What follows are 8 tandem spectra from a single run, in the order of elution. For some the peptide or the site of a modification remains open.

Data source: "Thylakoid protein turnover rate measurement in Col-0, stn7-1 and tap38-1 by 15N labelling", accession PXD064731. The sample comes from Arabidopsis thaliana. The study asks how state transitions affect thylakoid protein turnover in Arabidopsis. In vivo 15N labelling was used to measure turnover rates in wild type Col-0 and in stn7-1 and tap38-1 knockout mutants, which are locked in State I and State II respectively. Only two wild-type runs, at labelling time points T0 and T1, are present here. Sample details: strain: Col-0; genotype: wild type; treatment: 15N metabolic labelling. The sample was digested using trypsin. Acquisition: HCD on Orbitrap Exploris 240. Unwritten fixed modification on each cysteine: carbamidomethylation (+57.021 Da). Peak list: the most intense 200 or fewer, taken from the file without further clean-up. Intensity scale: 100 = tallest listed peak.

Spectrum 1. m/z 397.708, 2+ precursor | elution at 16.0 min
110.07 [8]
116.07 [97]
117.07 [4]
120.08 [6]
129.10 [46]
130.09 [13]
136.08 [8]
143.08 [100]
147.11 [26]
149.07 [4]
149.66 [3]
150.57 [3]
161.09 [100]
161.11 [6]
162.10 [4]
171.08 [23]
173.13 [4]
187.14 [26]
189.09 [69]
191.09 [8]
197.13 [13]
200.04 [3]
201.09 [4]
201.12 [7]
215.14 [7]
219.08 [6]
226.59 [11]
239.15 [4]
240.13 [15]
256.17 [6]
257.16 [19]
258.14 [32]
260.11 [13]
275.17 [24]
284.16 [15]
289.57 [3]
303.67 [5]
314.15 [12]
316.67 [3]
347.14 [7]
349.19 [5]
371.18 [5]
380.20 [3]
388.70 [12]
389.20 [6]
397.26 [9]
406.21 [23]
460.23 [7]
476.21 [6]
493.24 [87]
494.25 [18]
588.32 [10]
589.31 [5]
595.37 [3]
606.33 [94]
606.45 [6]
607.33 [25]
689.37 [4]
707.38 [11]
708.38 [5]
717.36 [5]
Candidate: STLSMQK
Posterior probability: 98%
Monoisotopic mass: 793.4004 Da
Peaks accounted for:
y1	147.11
y2	275.17
y3	406.21
y4	493.24
y5	606.33
y5(2+)	303.67
y6	707.38
b2	189.09
y1-18	129.10
y1-17	130.09
y2-18	257.16
y2-17	258.14
y4-17	476.21
y5-18	588.32
y6-18	689.37
b2-18	171.08
b3-18	284.16
a2	161.09
prec-18(2+)	388.70
internal LS-28	173.13
internal TL-28	187.14
internal SM-28	191.09
internal TL-18	197.13
internal LS	201.12
internal TL	215.14
internal SM	219.08
internal MQ	260.11
internal SMQ	347.14
internal LSMQ	460.23
a2+i	162.10
prec-18(2+)+i	389.20
y4+i	494.25
y5+i	607.33
y6+i	708.38

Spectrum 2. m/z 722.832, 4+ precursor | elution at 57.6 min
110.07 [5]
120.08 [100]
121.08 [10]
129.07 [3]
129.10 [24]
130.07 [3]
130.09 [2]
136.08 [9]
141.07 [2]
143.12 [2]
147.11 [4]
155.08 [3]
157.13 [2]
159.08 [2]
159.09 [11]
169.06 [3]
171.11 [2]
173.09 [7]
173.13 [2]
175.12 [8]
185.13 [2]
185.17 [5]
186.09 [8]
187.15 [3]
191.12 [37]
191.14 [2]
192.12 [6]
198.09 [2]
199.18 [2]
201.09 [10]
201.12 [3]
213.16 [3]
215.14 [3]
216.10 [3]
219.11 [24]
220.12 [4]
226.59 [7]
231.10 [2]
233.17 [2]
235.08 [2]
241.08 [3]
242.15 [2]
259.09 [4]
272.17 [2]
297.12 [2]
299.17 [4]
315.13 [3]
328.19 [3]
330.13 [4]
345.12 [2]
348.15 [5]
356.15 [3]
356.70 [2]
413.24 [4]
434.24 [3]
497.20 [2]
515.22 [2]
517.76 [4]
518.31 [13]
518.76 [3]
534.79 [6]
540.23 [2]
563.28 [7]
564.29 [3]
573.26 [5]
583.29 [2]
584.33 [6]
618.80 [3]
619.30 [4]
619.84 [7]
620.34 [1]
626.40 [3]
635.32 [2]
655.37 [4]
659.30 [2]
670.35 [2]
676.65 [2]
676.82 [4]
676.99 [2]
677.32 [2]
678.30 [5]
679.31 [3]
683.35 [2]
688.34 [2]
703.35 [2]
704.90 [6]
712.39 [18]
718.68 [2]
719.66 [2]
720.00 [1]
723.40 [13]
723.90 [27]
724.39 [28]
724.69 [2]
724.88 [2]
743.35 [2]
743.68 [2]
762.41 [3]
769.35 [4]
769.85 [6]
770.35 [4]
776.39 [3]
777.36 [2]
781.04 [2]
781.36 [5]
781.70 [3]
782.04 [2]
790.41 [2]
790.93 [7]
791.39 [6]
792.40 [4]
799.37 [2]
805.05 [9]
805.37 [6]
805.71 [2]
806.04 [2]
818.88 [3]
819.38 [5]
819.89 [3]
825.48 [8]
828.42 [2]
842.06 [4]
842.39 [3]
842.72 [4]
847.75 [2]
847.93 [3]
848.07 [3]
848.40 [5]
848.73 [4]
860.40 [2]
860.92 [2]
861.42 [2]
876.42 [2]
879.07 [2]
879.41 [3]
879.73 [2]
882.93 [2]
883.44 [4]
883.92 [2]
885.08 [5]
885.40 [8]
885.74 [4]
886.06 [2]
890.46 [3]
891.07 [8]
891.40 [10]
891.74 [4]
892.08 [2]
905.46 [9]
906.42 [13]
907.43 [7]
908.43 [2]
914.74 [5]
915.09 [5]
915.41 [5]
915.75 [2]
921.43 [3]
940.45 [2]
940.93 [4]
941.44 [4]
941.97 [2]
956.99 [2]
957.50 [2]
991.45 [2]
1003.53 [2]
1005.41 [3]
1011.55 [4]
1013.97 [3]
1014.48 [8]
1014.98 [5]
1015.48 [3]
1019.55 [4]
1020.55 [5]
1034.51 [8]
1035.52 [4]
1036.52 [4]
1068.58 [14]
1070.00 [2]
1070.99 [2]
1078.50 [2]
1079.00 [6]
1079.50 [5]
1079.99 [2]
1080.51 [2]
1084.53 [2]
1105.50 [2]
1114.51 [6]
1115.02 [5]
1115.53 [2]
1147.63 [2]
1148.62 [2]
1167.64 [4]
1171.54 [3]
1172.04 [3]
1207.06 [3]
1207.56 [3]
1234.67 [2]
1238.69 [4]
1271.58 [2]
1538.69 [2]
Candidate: FAEEANAEFDKVGEDAMKDLDEASTR
Posterior probability: 99%
Monoisotopic mass: 2887.2818 Da
Peaks accounted for:
y1	175.12
y4	434.24
y5	563.28
y6	678.30
y7	791.39
y8	906.42
y9	1034.51
y9(2+)	517.76
y10(2+)	583.29
y11(2+)	618.80
y15(2+)	818.88
y16(2+)	882.93
y17(2+)	940.45
y18(2+)	1013.97
y19(2+)	1078.50
b2	219.11
b3	348.15
b14(2+)	769.35
y19-17(2+)	1070.00
y20-17(2+)	1105.50
a2	191.12
internal EAN-18	297.12
internal EAN	315.13
internal AEE	330.13
immonium F	120.08
immonium F+i	121.08
a2+i	192.12
b2+i	220.12
y5+i	564.29
y11(2+)+i	619.30
b14(2+)+i	769.85
b14(2+)+2i	770.35
y7+i	792.40
y15(2+)+i	819.38
y16(2+)+i	883.44
y8+i	907.43
y8+2i	908.43
y9+i	1035.52
y9+2i	1036.52

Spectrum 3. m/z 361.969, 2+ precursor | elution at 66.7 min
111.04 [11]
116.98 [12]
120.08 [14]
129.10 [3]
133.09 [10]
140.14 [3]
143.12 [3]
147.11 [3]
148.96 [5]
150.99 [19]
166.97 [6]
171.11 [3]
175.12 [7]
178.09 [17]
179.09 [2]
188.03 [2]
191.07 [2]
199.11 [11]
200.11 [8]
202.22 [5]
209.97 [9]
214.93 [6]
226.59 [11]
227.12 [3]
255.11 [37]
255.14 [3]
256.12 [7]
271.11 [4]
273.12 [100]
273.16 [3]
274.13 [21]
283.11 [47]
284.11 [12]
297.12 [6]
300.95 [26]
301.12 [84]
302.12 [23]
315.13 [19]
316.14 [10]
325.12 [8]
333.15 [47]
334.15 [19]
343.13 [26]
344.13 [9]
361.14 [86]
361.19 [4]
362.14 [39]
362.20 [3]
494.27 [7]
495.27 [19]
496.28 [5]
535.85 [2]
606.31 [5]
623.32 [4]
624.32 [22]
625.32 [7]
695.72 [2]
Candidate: unassigned

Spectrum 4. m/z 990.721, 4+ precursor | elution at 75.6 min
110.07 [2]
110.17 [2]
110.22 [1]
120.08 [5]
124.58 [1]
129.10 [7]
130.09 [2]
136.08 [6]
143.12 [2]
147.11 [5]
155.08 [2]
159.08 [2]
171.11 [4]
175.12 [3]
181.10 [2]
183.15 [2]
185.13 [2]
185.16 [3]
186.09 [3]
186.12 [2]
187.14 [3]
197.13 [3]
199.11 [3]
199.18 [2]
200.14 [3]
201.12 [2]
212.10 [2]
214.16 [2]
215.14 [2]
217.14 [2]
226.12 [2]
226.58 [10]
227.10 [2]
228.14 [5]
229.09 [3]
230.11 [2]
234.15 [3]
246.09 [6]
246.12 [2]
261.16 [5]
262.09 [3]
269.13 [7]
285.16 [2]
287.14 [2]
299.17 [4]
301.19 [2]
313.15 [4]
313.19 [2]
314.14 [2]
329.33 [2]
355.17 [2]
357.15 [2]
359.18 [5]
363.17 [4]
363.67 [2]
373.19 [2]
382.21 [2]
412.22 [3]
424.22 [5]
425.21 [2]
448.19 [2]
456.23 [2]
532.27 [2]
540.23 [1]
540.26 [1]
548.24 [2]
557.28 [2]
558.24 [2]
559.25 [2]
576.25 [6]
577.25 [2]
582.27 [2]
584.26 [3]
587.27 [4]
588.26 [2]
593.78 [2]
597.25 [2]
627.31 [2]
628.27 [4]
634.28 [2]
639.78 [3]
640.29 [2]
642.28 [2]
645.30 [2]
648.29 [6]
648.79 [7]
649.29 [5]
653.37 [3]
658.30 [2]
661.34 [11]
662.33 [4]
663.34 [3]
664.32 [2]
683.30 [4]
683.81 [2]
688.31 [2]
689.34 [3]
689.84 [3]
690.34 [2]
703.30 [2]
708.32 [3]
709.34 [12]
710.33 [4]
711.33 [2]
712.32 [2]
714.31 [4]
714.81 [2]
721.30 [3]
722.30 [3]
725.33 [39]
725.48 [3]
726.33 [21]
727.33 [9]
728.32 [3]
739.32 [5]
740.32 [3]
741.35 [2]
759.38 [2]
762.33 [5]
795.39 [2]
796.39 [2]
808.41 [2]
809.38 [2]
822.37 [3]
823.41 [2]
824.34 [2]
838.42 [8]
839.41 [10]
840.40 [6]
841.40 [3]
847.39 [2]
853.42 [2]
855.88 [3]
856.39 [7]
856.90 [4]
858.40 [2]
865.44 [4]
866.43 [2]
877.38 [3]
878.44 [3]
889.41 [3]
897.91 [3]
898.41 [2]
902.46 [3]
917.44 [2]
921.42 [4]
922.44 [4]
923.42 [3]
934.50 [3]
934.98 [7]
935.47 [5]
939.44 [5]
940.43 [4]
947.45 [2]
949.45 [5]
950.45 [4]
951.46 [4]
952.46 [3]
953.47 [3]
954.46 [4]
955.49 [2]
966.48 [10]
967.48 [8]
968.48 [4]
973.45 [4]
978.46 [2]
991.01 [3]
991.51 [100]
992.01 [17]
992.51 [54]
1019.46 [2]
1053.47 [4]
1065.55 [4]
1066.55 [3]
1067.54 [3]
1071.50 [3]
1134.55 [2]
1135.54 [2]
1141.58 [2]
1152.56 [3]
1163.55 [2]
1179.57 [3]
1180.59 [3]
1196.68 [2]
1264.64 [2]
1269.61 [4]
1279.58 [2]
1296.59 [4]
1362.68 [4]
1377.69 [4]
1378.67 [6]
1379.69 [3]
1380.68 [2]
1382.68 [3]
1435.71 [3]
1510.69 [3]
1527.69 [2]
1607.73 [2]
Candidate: MGGTTQYTVNNQMVNATLMNIADNPTNVQLPGM[Oxidation]YNK
Posterior probability: 90%
Monoisotopic mass: 3958.8322 Da
Peaks accounted for:
y1	147.11
y2	261.16
y3	424.22
y5	628.27
y6	725.33
y6(2+)	363.17
y7	838.42
y8	966.48
y9	1065.55
y12	1377.69
y12(2+)	689.34
y15(2+)	839.41
b3	246.09
b5	448.19
b6	576.25
b7	739.32
b9	939.44
b10	1053.47
y1-18	129.10
y1-17	130.09
y6-64	661.34
y8-17	949.45
y21-17(2+)	1152.56
b6-18	558.24
b7-18	721.30
b9-18	921.42
internal NAT-18	269.13
internal VNA	285.16
internal NAT	287.14
internal NIA	299.17
internal NPT	313.15
internal NNQ	357.15
internal QMV	359.18
internal PTNV	412.22
internal PTNVQL	653.37
immonium Y	136.08
y6(2+)+i	363.67
y12(2+)+i	689.84
y12(2+)+2i	690.34
y6+i	726.33
y6+2i	727.33
b7+i	740.32
y8-17+i	950.45
y8-17+2i	951.46
y8-17+3i	952.46
y8+i	967.48
y8+2i	968.48
y9+i	1066.55

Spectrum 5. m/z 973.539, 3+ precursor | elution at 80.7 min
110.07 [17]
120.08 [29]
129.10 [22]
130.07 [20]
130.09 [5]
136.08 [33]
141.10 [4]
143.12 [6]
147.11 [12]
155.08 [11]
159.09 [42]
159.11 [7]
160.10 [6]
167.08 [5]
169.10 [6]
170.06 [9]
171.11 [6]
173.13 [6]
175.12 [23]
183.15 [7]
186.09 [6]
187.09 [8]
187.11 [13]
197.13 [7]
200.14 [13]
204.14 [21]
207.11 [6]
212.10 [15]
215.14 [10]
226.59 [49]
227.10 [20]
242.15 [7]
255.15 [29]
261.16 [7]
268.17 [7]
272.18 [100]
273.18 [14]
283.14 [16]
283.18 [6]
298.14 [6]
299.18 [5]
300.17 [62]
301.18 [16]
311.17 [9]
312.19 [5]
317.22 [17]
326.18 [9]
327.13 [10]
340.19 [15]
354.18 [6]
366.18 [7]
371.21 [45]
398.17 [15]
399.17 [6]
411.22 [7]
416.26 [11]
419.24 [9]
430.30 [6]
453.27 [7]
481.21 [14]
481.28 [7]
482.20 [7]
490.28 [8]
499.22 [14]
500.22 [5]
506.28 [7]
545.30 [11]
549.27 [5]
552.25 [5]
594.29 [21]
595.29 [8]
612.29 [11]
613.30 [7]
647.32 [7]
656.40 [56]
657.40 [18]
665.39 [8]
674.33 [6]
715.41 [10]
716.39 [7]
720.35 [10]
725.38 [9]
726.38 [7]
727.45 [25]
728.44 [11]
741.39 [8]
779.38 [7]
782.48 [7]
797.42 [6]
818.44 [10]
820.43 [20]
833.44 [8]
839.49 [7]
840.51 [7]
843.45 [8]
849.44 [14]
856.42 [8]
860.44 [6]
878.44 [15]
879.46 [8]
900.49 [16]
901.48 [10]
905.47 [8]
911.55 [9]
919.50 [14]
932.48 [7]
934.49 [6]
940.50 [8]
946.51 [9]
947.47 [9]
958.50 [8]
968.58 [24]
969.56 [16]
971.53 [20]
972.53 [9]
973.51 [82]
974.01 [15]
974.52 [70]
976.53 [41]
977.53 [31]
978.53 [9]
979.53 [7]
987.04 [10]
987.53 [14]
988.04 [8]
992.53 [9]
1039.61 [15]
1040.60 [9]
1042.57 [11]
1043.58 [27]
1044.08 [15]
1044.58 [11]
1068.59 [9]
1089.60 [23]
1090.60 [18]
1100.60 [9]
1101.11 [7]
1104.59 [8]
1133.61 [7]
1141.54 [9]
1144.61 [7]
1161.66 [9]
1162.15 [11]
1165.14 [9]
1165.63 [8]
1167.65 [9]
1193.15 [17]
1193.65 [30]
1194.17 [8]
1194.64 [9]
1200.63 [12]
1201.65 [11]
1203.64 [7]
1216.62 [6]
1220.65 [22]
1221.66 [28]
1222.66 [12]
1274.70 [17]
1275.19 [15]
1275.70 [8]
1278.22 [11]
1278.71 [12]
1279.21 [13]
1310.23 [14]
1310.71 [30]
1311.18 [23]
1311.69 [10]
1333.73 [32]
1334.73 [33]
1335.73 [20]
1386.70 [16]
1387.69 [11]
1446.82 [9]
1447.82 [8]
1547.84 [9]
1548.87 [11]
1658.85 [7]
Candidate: WLAYGEIINGRFAM[Oxidation]LGAAGAIAPEILGK
Posterior probability: 90%
Monoisotopic mass: 2917.5524 Da
Peaks accounted for:
y1	147.11
y2	204.14
y3	317.22
y3(2+)	159.11
y4	430.30
y6	656.40
y7	727.45
y8	840.51
y9	911.55
y10	968.58
y11	1039.61
y20(2+)	987.04
y21(2+)	1043.58
y24(2+)	1193.15
y25(2+)	1274.70
y26(2+)	1310.23
b2	300.17
b3	371.21
b7	833.44
b8	946.51
y1-18	129.10
y1-17	130.09
y2-17	187.11
a2	272.18
internal LGA	242.15
internal APE	298.14
internal PEI	340.19
internal IAPE	411.22
internal PEIL	453.27
immonium F	120.08
immonium Y	136.08
immonium W	159.09
immonium W+i	160.10
a2+i	273.18
y6+i	657.40
y21(2+)+i	1044.08
y21(2+)+2i	1044.58
y24(2+)+i	1193.65
y25(2+)+i	1275.19
y25(2+)+2i	1275.70

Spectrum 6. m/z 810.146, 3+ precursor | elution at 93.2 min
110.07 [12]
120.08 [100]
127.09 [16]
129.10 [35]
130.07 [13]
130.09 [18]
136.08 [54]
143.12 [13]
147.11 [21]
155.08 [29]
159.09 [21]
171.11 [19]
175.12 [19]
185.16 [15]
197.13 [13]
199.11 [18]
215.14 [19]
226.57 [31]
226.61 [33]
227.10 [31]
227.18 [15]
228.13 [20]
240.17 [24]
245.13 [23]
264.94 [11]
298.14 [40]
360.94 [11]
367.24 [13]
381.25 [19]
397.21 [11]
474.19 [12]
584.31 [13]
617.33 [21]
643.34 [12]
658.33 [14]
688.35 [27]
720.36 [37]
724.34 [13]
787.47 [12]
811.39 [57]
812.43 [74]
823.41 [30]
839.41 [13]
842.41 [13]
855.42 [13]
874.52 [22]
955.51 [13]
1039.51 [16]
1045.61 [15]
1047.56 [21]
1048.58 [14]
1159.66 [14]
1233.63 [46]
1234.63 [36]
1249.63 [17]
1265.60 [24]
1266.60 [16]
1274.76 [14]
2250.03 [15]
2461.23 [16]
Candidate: no confident match

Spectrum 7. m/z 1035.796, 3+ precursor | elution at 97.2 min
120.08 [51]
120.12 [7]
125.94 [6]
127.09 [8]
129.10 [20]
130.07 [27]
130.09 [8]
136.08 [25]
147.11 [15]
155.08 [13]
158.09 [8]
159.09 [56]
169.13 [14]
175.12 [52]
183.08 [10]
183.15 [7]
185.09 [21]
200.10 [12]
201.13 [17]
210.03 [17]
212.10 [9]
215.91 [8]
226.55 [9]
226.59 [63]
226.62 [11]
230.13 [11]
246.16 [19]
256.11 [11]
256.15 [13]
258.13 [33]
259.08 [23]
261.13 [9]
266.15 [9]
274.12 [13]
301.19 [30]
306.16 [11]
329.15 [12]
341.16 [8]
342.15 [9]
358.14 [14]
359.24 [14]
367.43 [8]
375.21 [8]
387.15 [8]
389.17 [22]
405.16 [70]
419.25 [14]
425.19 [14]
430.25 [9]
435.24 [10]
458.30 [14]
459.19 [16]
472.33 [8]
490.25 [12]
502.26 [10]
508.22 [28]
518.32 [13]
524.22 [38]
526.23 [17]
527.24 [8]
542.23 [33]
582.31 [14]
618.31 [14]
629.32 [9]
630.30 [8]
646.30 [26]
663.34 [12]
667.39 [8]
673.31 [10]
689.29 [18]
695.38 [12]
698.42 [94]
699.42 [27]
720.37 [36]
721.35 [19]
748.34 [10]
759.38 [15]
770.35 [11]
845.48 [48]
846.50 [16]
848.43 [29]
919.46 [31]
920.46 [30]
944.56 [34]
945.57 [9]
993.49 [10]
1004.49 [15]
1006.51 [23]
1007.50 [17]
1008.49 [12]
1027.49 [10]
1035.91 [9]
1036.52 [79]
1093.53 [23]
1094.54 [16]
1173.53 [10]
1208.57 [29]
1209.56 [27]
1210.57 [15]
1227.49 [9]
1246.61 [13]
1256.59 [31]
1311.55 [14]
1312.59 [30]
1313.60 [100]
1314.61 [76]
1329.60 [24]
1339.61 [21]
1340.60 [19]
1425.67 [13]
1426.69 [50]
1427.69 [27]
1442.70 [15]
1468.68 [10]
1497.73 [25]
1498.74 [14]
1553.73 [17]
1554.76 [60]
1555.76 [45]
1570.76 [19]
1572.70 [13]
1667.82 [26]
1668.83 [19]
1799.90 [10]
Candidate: [Gln->pyro-Glu]-QM[Oxidation]VTTFGM[Oxidation]SDIGPWSLMDSSAQSDVIMR
Posterior probability: 55%
Lower-ranked matches: [Gln->pyro-Glu]-QM[Oxidation]VTTFGMSDIGPWSLM[Oxidation]DSSAQSDVIMR (prob. 35%); [Gln->pyro-Glu]-QMVTTFGM[Oxidation]SDIGPWSLM[Oxidation]DSSAQSDVIMR (prob. 5%)
The doubt is over which residue is modified.
Peaks accounted for (top candidate):
y1	175.12
y2	306.16
y3	419.25
y4	518.32
y6	720.37
y7	848.43
y8	919.46
y9	1006.51
y10	1093.53
y11	1208.57
y12	1339.61
y14(2+)	770.35
b2	259.08
b3	358.14
b4	459.19
y1-17	158.09
b5-18	542.23
b6-18	689.29
internal GPW	341.16
immonium F	120.08
immonium W	159.09
y9+i	1007.50
y10+i	1094.54
y11+i	1209.56
y11+2i	1210.57
y12+i	1340.60

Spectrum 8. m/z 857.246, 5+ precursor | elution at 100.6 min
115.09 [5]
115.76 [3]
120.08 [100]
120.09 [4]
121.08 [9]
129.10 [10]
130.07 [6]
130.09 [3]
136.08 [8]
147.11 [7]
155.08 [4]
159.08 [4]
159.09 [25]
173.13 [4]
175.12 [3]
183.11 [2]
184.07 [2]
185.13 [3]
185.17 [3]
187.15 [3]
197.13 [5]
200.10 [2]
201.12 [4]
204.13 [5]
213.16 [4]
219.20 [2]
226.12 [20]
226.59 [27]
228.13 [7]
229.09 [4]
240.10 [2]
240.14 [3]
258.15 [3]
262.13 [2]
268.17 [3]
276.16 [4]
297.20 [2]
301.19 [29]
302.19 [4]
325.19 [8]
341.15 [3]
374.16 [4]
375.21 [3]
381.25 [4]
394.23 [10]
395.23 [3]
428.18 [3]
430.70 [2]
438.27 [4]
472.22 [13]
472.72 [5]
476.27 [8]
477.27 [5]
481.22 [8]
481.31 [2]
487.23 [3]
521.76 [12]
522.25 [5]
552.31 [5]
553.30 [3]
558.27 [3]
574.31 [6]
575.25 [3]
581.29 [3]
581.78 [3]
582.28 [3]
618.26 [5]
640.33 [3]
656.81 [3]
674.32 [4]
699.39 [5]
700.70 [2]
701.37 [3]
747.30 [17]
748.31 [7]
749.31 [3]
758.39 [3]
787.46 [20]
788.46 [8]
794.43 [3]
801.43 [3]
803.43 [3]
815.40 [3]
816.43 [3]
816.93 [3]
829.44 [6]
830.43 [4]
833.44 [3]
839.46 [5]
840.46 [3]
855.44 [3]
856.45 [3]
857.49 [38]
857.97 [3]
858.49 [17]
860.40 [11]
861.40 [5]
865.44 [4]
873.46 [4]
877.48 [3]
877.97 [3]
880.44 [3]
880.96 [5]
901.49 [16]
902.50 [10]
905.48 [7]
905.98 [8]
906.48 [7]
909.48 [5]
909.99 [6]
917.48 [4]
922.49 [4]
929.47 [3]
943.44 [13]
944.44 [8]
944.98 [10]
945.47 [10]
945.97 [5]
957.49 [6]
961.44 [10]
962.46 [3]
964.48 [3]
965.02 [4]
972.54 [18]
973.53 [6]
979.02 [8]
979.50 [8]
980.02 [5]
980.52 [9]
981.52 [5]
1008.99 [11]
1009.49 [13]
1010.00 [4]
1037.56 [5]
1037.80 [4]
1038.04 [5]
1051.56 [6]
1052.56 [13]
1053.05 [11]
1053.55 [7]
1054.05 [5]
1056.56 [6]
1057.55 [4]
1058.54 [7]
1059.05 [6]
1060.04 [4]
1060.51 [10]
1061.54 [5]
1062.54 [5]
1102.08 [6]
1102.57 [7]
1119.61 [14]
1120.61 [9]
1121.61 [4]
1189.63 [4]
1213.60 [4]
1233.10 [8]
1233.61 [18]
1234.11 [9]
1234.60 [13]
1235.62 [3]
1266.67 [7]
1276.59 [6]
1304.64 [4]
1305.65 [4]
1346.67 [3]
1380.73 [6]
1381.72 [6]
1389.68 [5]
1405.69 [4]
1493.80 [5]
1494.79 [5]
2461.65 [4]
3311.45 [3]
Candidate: RNDTMELTVTDIEKLEQVFSDPQVLNFFANPTITVEK
Posterior probability: 99%
Monoisotopic mass: 4281.1515 Da
From protein: ATP synthase subunit delta, chloroplastic (ATPD, Q9SSS9)
Taxon: Arabidopsis thaliana
Peaks accounted for:
y1	147.11
y2	276.16
y4	476.27
y7	787.46
y7(2+)	394.23
y9	972.54
y10	1119.61
y11	1266.67
y12	1380.73
y13	1493.80
y16(2+)	909.48
b4	487.23
b5	618.26
b6(2+)	374.16
b7	860.40
b7(2+)	430.70
b8	961.44
b8(2+)	481.22
b9	1060.51
b10(2+)	581.29
b11	1276.59
b12	1389.68
b16(2+)	944.98
b17(2+)	1008.99
b18(2+)	1058.54
b21(2+)	1233.10
y1-18	129.10
y1-17	130.09
y2-18	258.15
y2-17(2+)	130.07
y26-18(2+)	1494.79
b8-18	943.44
b8-18(2+)	472.22
b9-18(2+)	521.76
b14-17(2+)	815.40
internal TV-28	173.13
internal TV-18	183.11
internal VL-28	185.17
internal TV	201.12
internal VL	213.16
internal PQ	226.12
internal QV	228.13
internal PQV	325.19
internal DPQ	341.15
internal SDPQ	428.18
internal PQVL	438.27
internal PQVLN	552.31
immonium F	120.08
immonium F+i	121.08
b8-18(2+)+i	472.72
b9-18(2+)+i	522.25
b10(2+)+i	581.78
b10(2+)+2i	582.28
b7+i	861.40
y16(2+)+i	909.99
b8-18+i	944.44
b16(2+)+i	945.47
b16(2+)+2i	945.97
b8+i	962.46
b17(2+)+i	1009.49
b17(2+)+2i	1010.00
b18(2+)+i	1059.05
y10+i	1120.61
y10+2i	1121.61
b21(2+)+i	1233.61
b21(2+)+2i	1234.11
b21(2+)+3i	1234.60